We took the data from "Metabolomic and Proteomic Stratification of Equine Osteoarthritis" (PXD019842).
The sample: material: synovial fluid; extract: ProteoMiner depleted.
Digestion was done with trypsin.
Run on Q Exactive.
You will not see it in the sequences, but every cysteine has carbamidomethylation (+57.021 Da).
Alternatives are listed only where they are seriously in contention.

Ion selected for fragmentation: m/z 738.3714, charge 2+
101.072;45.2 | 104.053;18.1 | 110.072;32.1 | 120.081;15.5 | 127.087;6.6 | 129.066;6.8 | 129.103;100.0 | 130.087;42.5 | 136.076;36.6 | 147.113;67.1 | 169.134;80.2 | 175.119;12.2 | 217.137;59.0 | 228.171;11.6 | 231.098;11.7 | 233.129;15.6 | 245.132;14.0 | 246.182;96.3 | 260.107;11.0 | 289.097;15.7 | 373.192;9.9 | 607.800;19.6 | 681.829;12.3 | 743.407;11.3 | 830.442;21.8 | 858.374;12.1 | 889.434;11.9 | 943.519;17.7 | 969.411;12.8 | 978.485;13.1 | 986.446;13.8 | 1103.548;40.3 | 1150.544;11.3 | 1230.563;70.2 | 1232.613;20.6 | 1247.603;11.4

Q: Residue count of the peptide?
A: Length: 12 residues.

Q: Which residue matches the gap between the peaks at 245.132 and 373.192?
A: Subtraction gives 128.060, which matches the residue mass of glutamine (Q) (128.059).

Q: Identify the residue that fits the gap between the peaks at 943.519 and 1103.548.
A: The observed gap, 160.029, agrees with the residue mass of cysteine (C) with carbamidomethylation, 160.031.

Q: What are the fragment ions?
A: y1 +K = 147.113 | y2 +V = 246.182 | y6 = 743.407 | y7 +S = 830.442 | y8 +L = 943.519 | y9 +C = 1103.548 | y11^2 +MQ = 681.829 | b2 +LM = 245.132 | b3 +Q = 373.192 | b7 = 889.434 | b10 +PED = 1230.563 | y1-H2O = 129.103 | y1-NH3 = 130.087 | y2-H2O = 228.171 | y10-NH3^2 = 607.800 | a2 = 217.137 | MQ internal = 260.107 | QC internal = 289.097 | imm. Q = 101.072 | imm. M = 104.053

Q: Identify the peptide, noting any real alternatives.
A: LMQCLSRPEDVK
Confidence: 0.99

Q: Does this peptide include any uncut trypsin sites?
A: No missed sites.

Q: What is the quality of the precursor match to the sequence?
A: Error +0.7 ppm vs. calculated m/z 738.3709.

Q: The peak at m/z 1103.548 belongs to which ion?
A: m/z 1103.548 corresponds to y9, i.e. the last 9 residues (CLSRPEDVK), charge 1+.